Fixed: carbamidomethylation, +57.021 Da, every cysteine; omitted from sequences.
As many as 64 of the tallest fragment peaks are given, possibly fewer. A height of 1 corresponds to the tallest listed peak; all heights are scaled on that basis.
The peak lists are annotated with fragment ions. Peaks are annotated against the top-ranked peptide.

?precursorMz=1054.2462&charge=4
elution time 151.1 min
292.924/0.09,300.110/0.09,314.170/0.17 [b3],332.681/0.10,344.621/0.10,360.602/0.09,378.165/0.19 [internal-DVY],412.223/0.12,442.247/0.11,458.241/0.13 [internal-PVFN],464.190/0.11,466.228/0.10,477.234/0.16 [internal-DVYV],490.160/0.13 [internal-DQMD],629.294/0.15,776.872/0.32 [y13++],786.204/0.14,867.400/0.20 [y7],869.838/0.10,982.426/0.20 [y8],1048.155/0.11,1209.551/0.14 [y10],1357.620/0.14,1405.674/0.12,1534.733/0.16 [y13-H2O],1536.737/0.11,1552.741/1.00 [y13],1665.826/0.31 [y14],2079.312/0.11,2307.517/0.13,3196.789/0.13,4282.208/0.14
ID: EALSTYGTDSQMTSLLDQMDVYVLPVFNIDGYDFTHK
Match confidence: 60%
Precursor neutral mass: 4212.956 Da

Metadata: Organism(s): Sparus aurata. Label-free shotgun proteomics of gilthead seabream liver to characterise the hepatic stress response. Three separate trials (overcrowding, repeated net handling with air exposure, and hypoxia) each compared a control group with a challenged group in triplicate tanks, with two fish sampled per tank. Sample details: material: liver; trial: overcrowding; time: 54 days. Cleavage enzyme: trypsin. Analysis was carried out on Q Exactive.